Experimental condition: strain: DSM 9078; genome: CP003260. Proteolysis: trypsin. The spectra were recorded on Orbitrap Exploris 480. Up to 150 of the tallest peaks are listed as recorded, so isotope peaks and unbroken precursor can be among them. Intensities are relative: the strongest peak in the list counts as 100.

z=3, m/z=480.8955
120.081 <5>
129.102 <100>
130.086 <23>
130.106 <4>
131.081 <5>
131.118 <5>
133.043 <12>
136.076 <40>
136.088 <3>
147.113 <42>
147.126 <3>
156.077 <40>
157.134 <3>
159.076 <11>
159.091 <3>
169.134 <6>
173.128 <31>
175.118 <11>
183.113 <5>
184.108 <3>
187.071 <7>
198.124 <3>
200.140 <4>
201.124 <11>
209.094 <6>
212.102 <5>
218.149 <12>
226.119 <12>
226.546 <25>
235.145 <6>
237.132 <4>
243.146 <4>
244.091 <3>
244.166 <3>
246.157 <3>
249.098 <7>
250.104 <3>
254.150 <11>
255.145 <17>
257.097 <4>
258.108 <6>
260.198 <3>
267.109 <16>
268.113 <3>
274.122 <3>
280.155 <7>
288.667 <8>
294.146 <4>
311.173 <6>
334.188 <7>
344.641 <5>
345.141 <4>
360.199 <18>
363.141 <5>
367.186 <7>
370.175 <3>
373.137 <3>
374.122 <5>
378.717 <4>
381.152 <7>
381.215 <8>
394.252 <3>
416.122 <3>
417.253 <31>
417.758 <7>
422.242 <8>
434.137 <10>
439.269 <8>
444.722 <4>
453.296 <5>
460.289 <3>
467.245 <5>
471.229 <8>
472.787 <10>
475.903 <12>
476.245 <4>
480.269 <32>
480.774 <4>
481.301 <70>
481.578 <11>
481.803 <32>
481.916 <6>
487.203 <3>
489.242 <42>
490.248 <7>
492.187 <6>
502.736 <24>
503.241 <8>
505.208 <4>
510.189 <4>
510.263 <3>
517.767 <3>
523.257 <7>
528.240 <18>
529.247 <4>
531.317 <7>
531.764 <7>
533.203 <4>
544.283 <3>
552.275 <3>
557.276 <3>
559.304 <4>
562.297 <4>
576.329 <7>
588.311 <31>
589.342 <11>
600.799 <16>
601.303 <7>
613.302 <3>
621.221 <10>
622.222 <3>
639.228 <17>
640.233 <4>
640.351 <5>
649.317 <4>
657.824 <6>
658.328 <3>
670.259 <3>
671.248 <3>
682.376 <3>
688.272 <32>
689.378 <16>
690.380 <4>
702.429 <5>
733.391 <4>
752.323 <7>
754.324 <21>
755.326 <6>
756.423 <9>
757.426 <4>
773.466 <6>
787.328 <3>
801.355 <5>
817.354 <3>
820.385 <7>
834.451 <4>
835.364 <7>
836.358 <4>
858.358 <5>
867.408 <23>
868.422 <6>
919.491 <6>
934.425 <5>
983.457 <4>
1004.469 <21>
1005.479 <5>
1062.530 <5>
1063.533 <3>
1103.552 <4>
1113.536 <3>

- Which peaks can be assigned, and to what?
  489.242: y4
588.311: y5
360.199: y3
639.228: b5
267.109: b2
175.118: y1
621.221: b5-H2O
471.229: y4-H2O
490.248: y4 M+1
752.323: b6
249.098: b2-H2O
381.152: b3
835.364: b7-H2O
492.187: b4-H2O
363.141: b3-H2O
934.425: b8-H2O
510.189: b4
640.233: b5 M+1
268.113: b2 M+1
246.157: y2
622.222: b5-H2O M+1
250.104: b2-H2O M+1

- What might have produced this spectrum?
  - EHNEELTVENAR, 99%

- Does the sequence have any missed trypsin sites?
  No missed cleavages.

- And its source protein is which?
  Metal-dependent enzyme (Ferpe_0513, H9UAV8), residues 162 to 173.